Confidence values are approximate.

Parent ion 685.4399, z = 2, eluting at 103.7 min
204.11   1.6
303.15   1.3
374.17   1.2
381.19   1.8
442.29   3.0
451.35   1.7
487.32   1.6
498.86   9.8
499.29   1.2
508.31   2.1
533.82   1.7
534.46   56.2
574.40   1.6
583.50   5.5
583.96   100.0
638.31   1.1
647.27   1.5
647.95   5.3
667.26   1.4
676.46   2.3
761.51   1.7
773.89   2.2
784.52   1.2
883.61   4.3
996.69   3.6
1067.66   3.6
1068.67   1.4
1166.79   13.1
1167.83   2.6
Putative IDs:
1. (tmtpro)-GVLPLVLAVQG (90%)
Formula: C58[13C]7H113N13[15N]2O16 | Monoisotopic mass: 1368.8665 Da | Error: -0.9 ppm | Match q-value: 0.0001 | Taxon: Streptomyces formicae | Order not fixed by the main ion series: G1-L3, P4-L5, Q10-G11
Assignments: 204.11: y2 | 303.15: y3 | 374.17: y4 | 574.40: b3 | 784.52: b5 | 883.61: b6 | 996.69: b7 | 498.86: b7 2+ | 1067.66: b8 | 1166.79: b9 | 676.46: precursor-H2O 2+ | 1068.67: b8 13C | 1167.83: b9 13C

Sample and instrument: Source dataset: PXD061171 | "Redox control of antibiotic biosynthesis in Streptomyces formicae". Organism of origin: Streptomyces formicae. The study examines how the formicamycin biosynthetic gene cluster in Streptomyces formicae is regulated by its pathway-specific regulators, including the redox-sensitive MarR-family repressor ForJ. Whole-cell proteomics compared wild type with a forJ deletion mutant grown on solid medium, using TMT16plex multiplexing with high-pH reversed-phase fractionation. Peptides were produced with trypsin as the protease. The fragmentation method was CID, and the measurements were made on Orbitrap Eclipse. Fragment m/z values are accurate only to about 0.5.